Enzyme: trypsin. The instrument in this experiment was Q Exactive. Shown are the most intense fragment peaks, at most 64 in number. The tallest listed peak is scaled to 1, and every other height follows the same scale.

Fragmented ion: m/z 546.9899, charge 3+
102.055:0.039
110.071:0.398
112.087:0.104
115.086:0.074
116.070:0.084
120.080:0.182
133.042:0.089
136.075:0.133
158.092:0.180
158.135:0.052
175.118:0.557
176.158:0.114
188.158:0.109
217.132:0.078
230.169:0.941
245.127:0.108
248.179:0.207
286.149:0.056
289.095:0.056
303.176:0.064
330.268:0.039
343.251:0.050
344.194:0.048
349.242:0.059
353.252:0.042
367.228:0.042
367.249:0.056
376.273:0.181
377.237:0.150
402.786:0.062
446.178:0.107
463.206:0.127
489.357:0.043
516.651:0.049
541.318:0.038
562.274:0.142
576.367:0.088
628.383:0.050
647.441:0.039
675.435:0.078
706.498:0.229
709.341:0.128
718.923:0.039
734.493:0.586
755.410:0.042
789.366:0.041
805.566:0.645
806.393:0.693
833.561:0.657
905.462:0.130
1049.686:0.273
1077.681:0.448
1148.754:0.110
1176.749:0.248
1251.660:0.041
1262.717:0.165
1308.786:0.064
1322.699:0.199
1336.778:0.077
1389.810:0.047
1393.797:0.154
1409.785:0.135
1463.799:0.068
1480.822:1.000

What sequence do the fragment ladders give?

The neutral mass is 1637.948 Da for the 3+ precursor at m/z 546.9899.

y ladder from the C-terminus, baseline water + proton = 19.018:
y1 175.118: +156.100 = R
y? 303.176: +128.058 = possibly Q, or A + G
y? 463.206: +160.030 = C(+57.02)
y? 562.274: +99.068 = V
y? 709.341: +147.067 = F
y? 806.393: +97.052 = P
y? 905.462: +99.069 = V
y? 1262.717: +357.255 = K(+229.16)
From the last y ion to the whole peptide (MH+): 376.24 = F with the terminal +229.16

b series, read from the N-terminus, starting from a proton (1.007):
b1 377.237: +376.230 = F with the terminal +229.16
b2 734.493: +357.256 = K(+229.16)
b3 833.561: +99.068 = V
b5 1077.681: +244.120 = possibly F + P, or L/I + M
b6 1176.749: +99.068 = V
b7 1336.778: +160.029 = C(+57.02)
b8 1393.797: +57.019 = G
Whole peptide (MH+, less water) minus the last b ion: 227.15 = possibly A + R

Joining the ladders at b 1393.797 and y 175.118: 71.05 = A

The peptide in the match is (+229.16)-FK(+229.16)VPFVC(+57.02)GAR, at 1637.948 Da by calculation.

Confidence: 99%
Marked peaks:
175.118	y1
303.176	y3
463.206	y4
562.274	y5
709.341	y6
806.393	y7
905.462	y8
1262.717	y9
377.237	b1
734.493	b2
833.561	b3
1077.681	b5
1176.749	b6
1336.778	b7
1393.797	b8
158.092	y1-NH3
286.149	y3-NH3
446.178	y4-NH3
789.366	y7-NH3
349.242	a1
706.498	a2
805.566	a3
1049.686	a5
1148.754	a6
1308.786	a7
217.132	int. PF-CO
245.127	int. PF
289.095	int. C(+57.02)GA
344.194	int. VPF
112.087	imm R-NH3
120.080	imm F
133.042	imm C(cam)
230.169	whole tag